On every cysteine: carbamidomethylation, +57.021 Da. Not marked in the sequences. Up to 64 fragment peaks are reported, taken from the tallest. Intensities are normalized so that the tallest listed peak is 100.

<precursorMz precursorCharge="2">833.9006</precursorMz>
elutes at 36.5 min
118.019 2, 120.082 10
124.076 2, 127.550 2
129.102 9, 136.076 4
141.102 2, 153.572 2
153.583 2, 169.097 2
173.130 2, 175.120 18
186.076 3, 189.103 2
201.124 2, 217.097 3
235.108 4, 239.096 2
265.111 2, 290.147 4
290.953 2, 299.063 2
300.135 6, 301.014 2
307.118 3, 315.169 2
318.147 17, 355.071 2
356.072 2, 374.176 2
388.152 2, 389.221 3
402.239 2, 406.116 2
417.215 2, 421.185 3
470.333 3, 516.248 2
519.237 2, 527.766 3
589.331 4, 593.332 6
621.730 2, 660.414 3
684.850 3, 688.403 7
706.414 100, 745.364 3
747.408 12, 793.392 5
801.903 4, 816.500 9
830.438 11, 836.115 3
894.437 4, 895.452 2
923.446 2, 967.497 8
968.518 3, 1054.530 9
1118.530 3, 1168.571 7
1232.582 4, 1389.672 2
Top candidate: FSTVNSHM(ox)GTSLVDR
Match confidence: confident, 99%
Formula: C69H111N21O25S | Error: +5.1 ppm | Share of listed intensity explained: 37% | Bonds covered: 10 of 14
Fragment annotation: 175.120 = y1 | 318.147 = b3-H2O | 747.408 = y7 | 830.438 = y8-CH4SO | 120.082 = F immonium | 1054.530 = y10-CH4SO | 967.497 = y9-CH4SO | 1168.571 = y11-CH4SO | 894.437 = y8 | 1232.582 = y11 | 290.147 = y2 | 235.108 = b2 | 589.331 = y5 | 801.903 = prec-CH4SO^2+ | 1118.530 = y10 | 217.097 = b2-H2O | 389.221 = y3 | 516.248 = y9^2+ | 315.169 = TVN internal | 417.215 = b4-H2O

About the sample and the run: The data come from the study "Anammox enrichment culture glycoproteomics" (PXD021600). Species in the dataset: Candidatus Kuenenia stuttgartensis and Candidatus Brocadia sapporoensis. The sample: material: enrichment culture biomass. Enzymatic digestion was performed using trypsin. For these measurements the instrument was Q Exactive and fragmentation was done by HCD.